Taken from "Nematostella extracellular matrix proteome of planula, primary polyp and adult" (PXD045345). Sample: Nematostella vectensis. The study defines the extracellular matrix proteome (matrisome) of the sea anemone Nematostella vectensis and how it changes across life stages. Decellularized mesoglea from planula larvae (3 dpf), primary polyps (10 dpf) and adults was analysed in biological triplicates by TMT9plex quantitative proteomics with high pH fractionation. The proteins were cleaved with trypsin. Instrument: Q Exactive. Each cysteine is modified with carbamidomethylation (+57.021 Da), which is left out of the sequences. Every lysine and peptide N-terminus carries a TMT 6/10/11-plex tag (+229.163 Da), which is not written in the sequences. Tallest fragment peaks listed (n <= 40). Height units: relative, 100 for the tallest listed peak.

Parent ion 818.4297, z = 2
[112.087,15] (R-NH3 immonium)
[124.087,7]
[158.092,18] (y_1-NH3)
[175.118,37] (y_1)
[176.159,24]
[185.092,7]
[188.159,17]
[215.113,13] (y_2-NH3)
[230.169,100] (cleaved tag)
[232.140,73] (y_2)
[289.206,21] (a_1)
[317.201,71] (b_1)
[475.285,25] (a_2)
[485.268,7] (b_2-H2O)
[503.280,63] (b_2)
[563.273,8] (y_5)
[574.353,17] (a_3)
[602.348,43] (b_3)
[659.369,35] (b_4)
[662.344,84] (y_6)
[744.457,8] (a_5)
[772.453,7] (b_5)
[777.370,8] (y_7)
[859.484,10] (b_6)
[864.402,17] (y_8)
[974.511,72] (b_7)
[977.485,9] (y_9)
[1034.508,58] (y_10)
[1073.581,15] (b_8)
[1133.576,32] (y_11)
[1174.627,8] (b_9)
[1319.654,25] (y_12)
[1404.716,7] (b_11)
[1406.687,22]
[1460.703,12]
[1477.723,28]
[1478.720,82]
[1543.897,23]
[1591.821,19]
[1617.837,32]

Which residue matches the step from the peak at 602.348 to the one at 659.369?
That is a gap of 57.021, so it matches glycine (G) (residue mass 57.021).

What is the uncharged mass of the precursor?
That works out to 1634.845 Da: (m/z − 1.00728) × 2.

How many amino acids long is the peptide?
Its length is 13 residues.

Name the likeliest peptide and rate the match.
SWVGLSDVTTEGR
Assignment confidence: 0.99

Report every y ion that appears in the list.
y1, y2, y5, y6, y7, y8, y9, y10, y11 and y12.

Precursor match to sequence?
Using the theoretical m/z of 818.4306, one obtains an error of -1.1 ppm.

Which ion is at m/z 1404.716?
m/z 1404.716 = b_11; the first 11 residues (SWVGLSDVTTE), charge 1+.

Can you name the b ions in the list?
b1, b2, b3, b4, b5, b6, b7, b8, b9 and b11.